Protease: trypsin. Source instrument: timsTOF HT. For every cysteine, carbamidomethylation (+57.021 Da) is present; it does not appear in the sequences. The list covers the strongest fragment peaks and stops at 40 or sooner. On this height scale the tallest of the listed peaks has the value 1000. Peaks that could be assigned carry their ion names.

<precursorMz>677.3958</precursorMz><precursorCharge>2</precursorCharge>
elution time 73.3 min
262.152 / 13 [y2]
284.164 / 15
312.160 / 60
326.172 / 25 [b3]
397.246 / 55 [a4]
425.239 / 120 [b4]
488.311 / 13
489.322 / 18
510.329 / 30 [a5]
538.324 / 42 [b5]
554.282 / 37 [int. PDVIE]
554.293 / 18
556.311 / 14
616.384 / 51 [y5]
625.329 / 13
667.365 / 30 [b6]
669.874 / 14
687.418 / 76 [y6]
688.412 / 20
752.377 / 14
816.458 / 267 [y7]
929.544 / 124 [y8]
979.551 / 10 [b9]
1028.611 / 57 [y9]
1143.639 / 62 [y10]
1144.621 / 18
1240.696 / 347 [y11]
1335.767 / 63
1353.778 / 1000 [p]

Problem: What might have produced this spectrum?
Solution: LPDVIEAQLISR
P(correct): 99%
Could also be: none close

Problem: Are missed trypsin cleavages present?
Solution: No missed sites.

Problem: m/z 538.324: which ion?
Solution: m/z 538.324 is assigned as b5, that is, the first 5 residues (LPDVI), charge 1+.